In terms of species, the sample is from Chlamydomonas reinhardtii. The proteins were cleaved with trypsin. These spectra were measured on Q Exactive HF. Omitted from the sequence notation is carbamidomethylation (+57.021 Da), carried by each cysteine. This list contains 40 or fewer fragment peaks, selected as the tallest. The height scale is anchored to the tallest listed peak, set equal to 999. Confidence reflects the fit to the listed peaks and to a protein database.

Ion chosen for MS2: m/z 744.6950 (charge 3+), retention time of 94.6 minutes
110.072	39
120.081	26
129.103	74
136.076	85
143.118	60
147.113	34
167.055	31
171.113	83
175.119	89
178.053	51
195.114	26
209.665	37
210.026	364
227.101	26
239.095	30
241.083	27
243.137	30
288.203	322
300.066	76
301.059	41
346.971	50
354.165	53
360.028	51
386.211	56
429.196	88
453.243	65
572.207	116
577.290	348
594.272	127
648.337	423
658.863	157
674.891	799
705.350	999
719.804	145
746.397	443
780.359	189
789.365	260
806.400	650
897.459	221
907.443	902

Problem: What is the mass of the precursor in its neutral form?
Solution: It comes to 2231.063 Da, via (m/z − 1.00728) × 3.

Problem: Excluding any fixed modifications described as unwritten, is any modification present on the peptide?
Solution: No reportable modification.

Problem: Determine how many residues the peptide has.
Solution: It contains 21 residues.

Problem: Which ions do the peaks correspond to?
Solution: 705.35 = y7, 907.44 = y9, 806.40 = y8, 648.34 = y6, 577.29 = y5, 288.20 = y2, 789.37 = y15++, 780.36 = y15-H2O++, 175.12 = y1, 429.20 = b4, 171.11 = b2, 143.12 = a2, 386.21 = y3-NH3, 110.07 = immonium H, 120.08 = immonium F

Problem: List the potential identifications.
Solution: VAEELIFGHDDVTTGASSDLR - 0.99

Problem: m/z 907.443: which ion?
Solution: The ion y9 gives the peak at m/z 907.443; it corresponds to the last 9 residues (TTGASSDLR), charge 1+.

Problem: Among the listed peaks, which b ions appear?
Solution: b2 and b4.

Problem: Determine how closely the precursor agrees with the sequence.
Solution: Calc. m/z 744.6975, error -3.3 ppm.